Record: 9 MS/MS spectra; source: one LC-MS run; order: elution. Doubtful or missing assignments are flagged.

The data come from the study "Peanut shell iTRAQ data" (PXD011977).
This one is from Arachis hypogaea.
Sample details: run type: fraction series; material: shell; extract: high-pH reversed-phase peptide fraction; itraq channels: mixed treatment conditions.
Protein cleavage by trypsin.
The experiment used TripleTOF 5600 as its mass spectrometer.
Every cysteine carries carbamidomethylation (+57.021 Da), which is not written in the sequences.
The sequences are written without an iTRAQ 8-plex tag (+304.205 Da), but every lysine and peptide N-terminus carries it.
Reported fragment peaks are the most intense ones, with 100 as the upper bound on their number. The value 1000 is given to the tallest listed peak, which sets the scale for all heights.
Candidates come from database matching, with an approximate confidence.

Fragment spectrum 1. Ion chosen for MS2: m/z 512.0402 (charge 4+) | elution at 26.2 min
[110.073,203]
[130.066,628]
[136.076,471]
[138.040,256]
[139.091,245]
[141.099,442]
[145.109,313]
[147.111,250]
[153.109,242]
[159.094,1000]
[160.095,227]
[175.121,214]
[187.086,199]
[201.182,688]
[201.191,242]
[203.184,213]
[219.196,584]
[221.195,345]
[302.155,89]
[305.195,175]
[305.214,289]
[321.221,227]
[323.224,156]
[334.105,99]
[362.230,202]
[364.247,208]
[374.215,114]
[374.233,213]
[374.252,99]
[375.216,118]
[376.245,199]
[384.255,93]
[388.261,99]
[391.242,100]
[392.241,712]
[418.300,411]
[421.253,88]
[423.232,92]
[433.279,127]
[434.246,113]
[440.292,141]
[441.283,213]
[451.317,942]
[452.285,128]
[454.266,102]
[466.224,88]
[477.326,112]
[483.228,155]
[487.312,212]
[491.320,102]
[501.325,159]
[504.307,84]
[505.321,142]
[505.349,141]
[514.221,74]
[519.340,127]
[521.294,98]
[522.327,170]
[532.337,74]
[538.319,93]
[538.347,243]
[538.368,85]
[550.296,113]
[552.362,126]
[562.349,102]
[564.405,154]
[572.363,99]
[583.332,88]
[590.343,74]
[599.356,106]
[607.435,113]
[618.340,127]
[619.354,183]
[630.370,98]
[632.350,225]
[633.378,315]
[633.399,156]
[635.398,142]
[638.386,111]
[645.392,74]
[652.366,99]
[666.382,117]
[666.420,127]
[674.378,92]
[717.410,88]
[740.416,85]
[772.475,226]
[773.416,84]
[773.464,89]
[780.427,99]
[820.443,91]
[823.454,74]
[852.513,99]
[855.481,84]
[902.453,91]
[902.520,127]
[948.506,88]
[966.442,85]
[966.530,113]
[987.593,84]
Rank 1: SIQM(+15.99)EGLLWGASK selected as M+1 [0.80]
Fragment assignments: [(159.094, "immonium W"), (305.195, "y3 2+"), (334.105, "int. M(+15.99)EG"), (364.247, "a1"), (392.241, "b1"), (451.317, "y1"), (477.326, "a2"), (487.312, "b2-H2O"), (505.321, "b2"), (538.347, "y2"), (633.378, "b3"), (666.420, "y4"), (780.427, "b4")]

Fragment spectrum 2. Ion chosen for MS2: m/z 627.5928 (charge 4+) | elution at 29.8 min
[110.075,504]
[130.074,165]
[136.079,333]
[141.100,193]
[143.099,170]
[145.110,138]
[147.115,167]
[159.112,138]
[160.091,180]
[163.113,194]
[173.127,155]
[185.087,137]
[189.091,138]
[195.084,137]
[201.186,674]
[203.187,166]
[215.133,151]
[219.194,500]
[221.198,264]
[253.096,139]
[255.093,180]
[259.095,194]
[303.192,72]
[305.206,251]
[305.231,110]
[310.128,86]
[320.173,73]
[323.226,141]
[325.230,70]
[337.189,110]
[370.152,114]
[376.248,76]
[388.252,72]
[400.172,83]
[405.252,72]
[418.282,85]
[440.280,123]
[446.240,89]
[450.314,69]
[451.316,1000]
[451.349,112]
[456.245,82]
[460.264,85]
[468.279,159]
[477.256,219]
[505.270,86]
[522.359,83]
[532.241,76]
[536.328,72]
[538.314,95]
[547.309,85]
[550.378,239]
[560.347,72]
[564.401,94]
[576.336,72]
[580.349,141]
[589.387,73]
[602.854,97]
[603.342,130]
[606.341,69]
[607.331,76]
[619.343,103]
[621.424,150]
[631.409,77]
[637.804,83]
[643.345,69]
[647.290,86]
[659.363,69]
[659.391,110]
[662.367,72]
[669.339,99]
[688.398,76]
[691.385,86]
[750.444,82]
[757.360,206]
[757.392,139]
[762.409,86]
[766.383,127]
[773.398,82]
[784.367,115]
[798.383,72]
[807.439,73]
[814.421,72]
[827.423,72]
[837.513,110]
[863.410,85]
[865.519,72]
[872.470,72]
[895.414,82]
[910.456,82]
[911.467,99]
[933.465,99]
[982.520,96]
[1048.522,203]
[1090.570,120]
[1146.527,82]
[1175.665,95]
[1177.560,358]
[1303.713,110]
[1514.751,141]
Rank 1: PWAHDHEPVGTLLEAVK [0.99]
Fragment assignments: [(451.316, "y1"), (456.245, "b5 2+"), (550.378, "y2"), (560.347, "a2"), (621.424, "y3"), (637.804, "b8 2+"), (659.391, "b3"), (757.392, "b11-H2O 2+"), (766.383, "b11 2+"), (911.467, "b5"), (1048.522, "b6"), (1177.560, "b7")]

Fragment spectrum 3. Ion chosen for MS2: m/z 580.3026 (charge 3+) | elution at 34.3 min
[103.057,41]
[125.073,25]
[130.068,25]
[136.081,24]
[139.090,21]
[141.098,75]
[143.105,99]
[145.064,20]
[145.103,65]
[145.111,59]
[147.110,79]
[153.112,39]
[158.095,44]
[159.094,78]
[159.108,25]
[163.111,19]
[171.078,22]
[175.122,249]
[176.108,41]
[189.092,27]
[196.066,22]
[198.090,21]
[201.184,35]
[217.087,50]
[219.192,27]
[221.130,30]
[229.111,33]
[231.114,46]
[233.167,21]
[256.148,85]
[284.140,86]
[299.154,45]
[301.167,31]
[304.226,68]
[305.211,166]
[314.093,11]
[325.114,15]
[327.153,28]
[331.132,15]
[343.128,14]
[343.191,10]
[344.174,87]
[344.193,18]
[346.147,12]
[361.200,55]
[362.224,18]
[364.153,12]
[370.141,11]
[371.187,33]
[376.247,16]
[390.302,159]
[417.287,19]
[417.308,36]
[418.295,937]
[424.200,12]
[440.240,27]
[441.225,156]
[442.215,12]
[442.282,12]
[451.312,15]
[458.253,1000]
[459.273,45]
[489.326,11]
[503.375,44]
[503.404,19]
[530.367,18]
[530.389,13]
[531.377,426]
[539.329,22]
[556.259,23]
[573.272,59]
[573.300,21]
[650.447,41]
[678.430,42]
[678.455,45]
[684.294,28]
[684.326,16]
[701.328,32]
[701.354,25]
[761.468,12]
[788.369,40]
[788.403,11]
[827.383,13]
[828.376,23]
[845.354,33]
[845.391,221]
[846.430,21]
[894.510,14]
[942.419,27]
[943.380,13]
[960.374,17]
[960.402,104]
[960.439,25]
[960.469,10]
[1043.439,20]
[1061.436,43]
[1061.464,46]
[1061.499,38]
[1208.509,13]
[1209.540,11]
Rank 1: IIFTN(+0.98)GSQDPWR [0.99]
Fragment assignments: [(158.095, "y1-NH3"), (159.094, "immonium W"), (175.122, "y1"), (284.140, "int. PW"), (305.211, "whole tag"), (344.174, "y2-NH3"), (361.200, "y2"), (390.302, "a1"), (418.295, "b1"), (440.240, "y3-H2O"), (441.225, "y3-NH3"), (458.253, "y3"), (531.377, "b2"), (556.259, "y4-NH3"), (573.272, "y4"), (650.447, "a3"), (678.455, "b3"), (701.328, "y5"), (788.369, "y6"), (827.383, "y7-H2O"), (828.376, "y7-NH3"), (845.391, "y7"), (894.510, "b5"), (942.419, "y8-H2O"), (943.380, "y8-NH3"), (960.402, "y8"), (1043.439, "y9-H2O"), (1061.464, "y9"), (1208.509, "y10")]

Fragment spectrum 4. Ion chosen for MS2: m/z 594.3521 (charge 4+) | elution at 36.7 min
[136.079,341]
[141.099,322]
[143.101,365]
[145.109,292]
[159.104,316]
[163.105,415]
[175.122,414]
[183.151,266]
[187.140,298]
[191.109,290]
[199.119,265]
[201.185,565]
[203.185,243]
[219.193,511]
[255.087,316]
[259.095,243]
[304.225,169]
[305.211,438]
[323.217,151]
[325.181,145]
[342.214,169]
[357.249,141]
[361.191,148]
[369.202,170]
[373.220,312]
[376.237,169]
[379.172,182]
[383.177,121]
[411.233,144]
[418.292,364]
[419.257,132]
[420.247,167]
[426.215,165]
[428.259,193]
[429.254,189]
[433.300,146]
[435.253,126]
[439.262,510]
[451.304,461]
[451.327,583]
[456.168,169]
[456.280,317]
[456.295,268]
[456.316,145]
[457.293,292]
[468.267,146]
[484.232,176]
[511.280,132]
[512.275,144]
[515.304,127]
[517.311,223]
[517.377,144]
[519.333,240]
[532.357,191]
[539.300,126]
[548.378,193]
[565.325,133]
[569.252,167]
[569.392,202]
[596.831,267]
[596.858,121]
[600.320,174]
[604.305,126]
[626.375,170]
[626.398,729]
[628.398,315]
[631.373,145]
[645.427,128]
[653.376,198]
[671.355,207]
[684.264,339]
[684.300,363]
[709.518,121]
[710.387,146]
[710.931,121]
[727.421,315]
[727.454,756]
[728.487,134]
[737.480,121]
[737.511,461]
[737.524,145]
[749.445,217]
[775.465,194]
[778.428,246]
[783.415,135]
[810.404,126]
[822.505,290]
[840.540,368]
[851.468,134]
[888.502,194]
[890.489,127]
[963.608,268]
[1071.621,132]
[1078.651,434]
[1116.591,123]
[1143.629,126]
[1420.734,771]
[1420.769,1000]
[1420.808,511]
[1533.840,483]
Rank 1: KPEDNLDILTGLPAIR selected as M+1 [0.99]
Fragment assignments: [(175.122, "y1"), (342.214, "y3-NH3"), (439.262, "y4-NH3"), (456.295, "y4"), (596.831, "b5 2+"), (626.398, "y6"), (653.376, "b6 2+"), (709.518, "a1"), (727.454, "y7"), (737.511, "b1"), (822.505, "y8-H2O"), (840.540, "y8"), (963.608, "b3"), (1078.651, "b4"), (1420.808, "b7")]

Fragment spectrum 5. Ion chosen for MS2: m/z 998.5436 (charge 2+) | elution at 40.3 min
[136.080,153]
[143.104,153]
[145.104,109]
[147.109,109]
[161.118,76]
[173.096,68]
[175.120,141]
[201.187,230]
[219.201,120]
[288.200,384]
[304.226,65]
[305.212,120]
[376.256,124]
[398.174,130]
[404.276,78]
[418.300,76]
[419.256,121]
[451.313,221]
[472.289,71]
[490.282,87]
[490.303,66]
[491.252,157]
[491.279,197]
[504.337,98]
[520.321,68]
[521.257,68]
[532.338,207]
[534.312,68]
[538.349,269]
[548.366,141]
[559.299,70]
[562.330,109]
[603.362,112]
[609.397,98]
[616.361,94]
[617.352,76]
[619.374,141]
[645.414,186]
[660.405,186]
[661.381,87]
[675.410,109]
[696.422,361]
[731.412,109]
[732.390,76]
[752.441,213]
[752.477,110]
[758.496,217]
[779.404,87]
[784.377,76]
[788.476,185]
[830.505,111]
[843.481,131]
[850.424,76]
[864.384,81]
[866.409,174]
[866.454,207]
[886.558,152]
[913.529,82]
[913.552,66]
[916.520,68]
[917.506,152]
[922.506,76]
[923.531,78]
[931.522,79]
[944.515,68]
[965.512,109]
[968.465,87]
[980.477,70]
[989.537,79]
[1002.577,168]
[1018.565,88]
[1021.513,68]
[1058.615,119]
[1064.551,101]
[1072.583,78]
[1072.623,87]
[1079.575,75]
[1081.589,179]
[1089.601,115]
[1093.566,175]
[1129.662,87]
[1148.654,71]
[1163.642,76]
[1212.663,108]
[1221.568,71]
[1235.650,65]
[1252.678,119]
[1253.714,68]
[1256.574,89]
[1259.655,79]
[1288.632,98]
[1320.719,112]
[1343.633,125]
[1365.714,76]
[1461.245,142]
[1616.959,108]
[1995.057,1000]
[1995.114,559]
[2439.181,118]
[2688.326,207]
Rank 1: ADAIIEYYPFGK selected as M+1 [0.40]
Fragment assignments: [(305.212, "whole tag"), (376.256, "b1"), (451.313, "y1"), (491.279, "b2"), (534.312, "a3"), (675.410, "b4"), (788.476, "b5"), (989.537, "parent-NH3 2+"), (1320.719, "y8"), (1995.114, "parent")]

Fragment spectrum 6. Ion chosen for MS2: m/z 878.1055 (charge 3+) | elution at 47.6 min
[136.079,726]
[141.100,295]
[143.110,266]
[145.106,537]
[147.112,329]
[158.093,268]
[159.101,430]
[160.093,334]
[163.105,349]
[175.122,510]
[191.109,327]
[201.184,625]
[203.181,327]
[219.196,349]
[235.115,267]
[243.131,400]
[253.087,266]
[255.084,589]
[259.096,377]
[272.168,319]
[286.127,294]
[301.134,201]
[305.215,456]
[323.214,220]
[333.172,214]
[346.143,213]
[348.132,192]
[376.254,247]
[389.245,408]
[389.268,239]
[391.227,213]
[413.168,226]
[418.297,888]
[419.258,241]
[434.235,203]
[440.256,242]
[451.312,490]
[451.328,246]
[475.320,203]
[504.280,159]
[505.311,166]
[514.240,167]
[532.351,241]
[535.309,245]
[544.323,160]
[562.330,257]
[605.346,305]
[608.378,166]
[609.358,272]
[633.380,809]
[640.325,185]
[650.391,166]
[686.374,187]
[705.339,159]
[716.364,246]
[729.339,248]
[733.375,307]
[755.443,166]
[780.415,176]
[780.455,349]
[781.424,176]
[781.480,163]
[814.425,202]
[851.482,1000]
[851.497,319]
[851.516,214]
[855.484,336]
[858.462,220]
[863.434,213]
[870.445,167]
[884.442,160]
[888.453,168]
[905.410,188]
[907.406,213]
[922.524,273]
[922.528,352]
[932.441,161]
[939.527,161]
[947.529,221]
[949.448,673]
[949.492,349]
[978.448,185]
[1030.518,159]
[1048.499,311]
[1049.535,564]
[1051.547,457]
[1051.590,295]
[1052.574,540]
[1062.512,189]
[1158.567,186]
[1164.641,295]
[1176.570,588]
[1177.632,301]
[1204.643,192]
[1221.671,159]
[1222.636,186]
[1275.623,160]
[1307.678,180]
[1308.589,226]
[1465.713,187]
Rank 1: IGSAFAAELGTMQVSEQTDTLR selected as M+3 [0.95]
Fragment assignments: [(158.093, "y1-NH3"), (175.122, "y1"), (389.245, "y3"), (418.297, "b1"), (475.320, "b2"), (504.280, "y4"), (633.380, "b4"), (716.364, "y6-NH3"), (733.375, "y6"), (780.455, "b5"), (851.497, "b6"), (922.528, "b7"), (932.441, "y8-NH3"), (949.448, "y8"), (1030.518, "y9-H2O"), (1051.590, "b8"), (1158.567, "y10-H2O"), (1164.641, "b9"), (1176.570, "y10"), (1221.671, "b10"), (1465.713, "y13")]

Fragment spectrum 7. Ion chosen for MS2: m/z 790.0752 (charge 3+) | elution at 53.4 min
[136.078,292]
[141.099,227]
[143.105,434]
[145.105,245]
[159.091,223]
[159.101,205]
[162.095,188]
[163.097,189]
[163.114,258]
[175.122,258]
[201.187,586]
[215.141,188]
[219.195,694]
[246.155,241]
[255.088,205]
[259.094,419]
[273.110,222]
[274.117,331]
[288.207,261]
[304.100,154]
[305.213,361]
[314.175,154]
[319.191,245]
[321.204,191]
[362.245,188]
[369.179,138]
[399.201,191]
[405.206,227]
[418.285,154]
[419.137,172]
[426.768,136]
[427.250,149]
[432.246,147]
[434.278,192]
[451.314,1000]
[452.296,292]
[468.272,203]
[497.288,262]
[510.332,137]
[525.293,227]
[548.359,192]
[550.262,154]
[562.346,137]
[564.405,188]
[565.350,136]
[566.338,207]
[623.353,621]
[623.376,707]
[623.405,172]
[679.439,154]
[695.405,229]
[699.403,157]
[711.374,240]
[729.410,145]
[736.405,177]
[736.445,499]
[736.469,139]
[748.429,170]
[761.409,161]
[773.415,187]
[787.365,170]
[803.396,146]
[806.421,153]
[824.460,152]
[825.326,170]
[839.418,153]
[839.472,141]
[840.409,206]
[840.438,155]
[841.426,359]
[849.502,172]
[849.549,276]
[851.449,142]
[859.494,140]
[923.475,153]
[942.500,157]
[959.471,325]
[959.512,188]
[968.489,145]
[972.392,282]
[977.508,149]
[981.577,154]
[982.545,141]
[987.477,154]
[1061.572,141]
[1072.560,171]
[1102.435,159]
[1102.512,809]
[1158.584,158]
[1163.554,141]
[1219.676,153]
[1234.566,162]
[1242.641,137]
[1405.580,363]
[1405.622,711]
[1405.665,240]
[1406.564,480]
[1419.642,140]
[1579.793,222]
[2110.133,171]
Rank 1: GYWEFDMGDILIGDK selected as M+1 [0.99]
Fragment assignments: [(136.078, "immonium Y"), (159.091, "immonium W"), (305.213, "whole tag"), (451.314, "y1"), (525.293, "b2"), (566.338, "y2"), (623.376, "y3"), (711.374, "b3"), (736.445, "y4"), (840.409, "b4"), (849.549, "y5"), (987.477, "b5"), (1102.512, "b6"), (1405.622, "b9")]

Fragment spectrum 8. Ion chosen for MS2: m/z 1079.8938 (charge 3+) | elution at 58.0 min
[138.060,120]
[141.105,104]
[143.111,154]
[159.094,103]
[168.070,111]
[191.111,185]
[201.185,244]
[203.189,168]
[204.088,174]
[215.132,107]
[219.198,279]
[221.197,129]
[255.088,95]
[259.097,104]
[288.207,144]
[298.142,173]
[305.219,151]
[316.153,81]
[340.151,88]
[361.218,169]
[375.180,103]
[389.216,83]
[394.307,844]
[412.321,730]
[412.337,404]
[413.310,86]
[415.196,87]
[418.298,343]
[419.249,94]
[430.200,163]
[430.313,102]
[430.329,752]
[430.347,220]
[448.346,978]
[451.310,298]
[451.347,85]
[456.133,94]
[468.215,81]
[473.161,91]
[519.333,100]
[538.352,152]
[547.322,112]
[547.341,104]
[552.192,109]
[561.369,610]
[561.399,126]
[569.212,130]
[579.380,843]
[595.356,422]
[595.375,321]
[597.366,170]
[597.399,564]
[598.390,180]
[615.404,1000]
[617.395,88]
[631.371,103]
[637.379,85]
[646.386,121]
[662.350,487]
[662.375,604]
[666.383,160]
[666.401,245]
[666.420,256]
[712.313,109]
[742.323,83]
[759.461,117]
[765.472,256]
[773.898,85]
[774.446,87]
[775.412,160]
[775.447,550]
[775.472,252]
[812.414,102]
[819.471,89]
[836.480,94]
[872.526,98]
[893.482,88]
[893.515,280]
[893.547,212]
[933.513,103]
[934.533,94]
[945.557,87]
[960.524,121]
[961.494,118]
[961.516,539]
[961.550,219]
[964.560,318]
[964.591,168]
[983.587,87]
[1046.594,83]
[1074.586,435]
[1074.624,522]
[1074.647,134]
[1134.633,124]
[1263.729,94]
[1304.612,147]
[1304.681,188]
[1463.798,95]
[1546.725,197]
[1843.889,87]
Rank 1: LEDLWLN(+0.98)DNQIDSLEGIAGAVAGSK [0.80]; else LEDLWLNDN(+0.98)QIDSLEGIAGAVAGSK [0.05]
Fragment assignments for the leading candidate: [(159.094, "immonium W"), (298.142, "int. IDS-H2O"), (316.153, "int. IDS"), (415.196, "int. DLW"), (418.298, "b1"), (451.310, "y1"), (473.161, "int. N(+0.98)DNQ"), (538.352, "y2"), (547.341, "b2"), (595.375, "y3"), (662.375, "b3"), (666.401, "y4"), (765.472, "y5"), (775.447, "b4"), (893.547, "y7"), (961.516, "b5"), (964.560, "y8"), (1074.624, "b6"), (1263.729, "y11"), (1304.681, "b8"), (1843.889, "b13-H2O")]

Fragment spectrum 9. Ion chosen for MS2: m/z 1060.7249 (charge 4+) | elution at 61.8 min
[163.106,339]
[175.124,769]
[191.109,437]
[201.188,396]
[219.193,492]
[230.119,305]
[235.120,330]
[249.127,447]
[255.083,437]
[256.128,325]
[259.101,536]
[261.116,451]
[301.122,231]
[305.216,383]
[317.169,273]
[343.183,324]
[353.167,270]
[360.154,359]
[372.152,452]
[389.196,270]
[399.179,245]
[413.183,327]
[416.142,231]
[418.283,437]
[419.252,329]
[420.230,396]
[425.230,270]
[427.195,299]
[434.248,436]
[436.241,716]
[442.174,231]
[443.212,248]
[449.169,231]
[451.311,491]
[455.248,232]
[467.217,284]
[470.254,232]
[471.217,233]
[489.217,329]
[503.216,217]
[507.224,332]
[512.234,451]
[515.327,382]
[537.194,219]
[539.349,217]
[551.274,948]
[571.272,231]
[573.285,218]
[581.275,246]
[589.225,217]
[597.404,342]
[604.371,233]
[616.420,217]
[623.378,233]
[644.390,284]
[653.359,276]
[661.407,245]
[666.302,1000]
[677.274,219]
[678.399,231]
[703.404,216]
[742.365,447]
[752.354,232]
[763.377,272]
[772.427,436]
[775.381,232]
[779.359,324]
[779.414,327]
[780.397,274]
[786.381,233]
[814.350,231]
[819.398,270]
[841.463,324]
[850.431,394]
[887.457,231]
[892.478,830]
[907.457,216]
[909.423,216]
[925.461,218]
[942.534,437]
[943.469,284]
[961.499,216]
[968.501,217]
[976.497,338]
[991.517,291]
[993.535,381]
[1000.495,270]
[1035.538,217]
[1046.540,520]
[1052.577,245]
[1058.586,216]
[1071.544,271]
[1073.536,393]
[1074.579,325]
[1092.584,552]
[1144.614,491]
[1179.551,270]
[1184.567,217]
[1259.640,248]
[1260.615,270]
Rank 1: MN(+0.98)DLLTADGQDFFTSYDEVYDSFDAMGLQENLLR selected as M+1 [0.90]
Fragment assignments: [(372.152, "int. QEN"), (416.142, "int. DGQD"), (434.248, "y7-H2O 2+"), (515.327, "y4"), (551.274, "b2"), (666.302, "b3"), (772.427, "y6"), (892.478, "b5"), (942.534, "y8"), (976.497, "b6-NH3"), (993.535, "b6"), (1000.495, "y17 2+"), (1046.540, "b7-H2O"), (1144.614, "y10"), (1259.640, "y11")]